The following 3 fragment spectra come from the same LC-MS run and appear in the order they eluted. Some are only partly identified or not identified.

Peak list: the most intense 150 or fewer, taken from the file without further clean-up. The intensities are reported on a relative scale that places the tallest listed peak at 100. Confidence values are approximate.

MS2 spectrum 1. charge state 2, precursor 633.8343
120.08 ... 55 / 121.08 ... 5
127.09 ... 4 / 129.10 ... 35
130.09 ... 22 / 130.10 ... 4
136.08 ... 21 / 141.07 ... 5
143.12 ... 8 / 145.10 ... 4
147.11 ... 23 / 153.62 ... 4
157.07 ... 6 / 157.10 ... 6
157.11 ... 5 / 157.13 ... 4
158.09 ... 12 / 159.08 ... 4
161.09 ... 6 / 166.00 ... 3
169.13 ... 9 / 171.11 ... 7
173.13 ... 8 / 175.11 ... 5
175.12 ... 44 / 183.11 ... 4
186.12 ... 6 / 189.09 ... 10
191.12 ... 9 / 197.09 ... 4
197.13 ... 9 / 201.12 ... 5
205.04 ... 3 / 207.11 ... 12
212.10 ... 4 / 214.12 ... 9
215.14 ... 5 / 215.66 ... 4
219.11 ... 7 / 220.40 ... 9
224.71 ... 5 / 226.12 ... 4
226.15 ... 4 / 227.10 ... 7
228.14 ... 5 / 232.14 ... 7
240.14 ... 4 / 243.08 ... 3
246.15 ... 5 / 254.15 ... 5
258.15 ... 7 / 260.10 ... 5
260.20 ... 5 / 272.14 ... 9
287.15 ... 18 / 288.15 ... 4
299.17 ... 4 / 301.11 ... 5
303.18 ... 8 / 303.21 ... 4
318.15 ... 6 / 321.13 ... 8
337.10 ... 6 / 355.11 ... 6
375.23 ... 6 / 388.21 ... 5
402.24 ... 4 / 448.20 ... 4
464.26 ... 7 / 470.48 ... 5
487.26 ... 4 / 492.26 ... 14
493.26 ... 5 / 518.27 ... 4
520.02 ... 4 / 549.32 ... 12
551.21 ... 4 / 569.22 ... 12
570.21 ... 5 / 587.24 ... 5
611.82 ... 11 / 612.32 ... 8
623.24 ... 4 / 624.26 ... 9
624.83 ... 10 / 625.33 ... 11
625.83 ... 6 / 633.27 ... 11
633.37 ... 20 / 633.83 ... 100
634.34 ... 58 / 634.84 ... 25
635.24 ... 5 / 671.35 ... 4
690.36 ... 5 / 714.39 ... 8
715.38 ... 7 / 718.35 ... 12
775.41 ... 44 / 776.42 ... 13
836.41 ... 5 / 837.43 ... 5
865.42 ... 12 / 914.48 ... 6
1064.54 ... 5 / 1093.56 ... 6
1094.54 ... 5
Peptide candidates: {"TSFRPEFLNR": "medium"}
Fragment ions: [(175.12, "y1"), (402.24, "y3"), (549.32, "y4"), (775.41, "y6"), (388.21, "y6++"), (189.09, "b2"), (492.26, "b4"), (718.35, "b6"), (865.42, "b7"), (157.11, "y1-H2O"), (158.09, "y1-NH3"), (272.14, "y2-NH3"), (914.48, "y7-NH3"), (318.15, "b3-H2O"), (161.09, "a2"), (464.26, "a4"), (837.43, "a7"), (624.83, "precursor-H2O++"), (625.33, "precursor-NH3++"), (633.83, "precursor++"), (120.08, "imm(F)"), (121.08, "imm(F) 13C"), (493.26, "b4 13C"), (625.83, "precursor-NH3++ 13C"), (634.34, "precursor++ 13C"), (634.84, "precursor++ 13C2"), (776.42, "y6 13C")]

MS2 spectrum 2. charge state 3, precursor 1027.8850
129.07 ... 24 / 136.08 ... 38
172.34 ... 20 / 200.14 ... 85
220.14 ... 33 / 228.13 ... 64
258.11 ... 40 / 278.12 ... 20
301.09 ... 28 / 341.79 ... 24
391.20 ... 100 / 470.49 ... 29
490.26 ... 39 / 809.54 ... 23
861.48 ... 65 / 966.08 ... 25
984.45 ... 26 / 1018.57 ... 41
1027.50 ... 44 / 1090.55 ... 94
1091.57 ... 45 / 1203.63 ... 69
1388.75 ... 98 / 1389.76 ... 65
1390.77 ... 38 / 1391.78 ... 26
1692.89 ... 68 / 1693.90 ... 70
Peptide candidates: no confident match

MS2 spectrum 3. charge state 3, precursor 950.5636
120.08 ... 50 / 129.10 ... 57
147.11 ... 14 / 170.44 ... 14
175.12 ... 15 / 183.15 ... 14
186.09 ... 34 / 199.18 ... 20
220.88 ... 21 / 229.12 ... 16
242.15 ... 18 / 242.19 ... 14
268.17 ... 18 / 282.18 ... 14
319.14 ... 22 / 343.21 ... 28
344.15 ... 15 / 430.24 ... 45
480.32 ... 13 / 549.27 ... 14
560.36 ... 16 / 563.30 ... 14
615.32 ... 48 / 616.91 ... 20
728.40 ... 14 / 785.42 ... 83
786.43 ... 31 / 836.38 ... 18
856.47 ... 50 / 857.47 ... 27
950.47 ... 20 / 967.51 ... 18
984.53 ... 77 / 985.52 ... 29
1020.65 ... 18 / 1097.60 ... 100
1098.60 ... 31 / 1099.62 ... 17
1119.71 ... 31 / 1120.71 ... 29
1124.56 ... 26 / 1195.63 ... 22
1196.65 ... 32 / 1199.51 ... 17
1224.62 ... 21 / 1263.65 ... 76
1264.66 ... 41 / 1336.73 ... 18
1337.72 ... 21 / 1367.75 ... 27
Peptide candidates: {"KLIDIAVPLGVIAGLIPSTNPTSTAIFK": "low"}
Fragment ions: [(147.11, "y1"), (1263.65, "y12"), (242.19, "b2"), (1020.65, "b10"), (1119.71, "b11"), (560.36, "b11++"), (616.91, "b12++"), (129.10, "y1-H2O"), (120.08, "imm(F)"), (1120.71, "b11 13C"), (1264.66, "y12 13C")]
Another precursor seems to contribute: ANVKPEQIDEVIFGNVIQAGLGQSPAR [z=3] - y1 175.12, b2 186.09, y3 343.21, y4 430.24, y6 615.32, y7 728.40, y8 785.42, y9 856.47, y10 984.53, y11 1097.60, b10 1124.56

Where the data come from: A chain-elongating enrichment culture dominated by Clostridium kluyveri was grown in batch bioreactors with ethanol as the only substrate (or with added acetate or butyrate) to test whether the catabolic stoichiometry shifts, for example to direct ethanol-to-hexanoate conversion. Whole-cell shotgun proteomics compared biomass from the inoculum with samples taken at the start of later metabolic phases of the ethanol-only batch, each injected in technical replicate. Proteins were cut into peptides with trypsin. Instrument and fragmentation method: Q Exactive, HCD.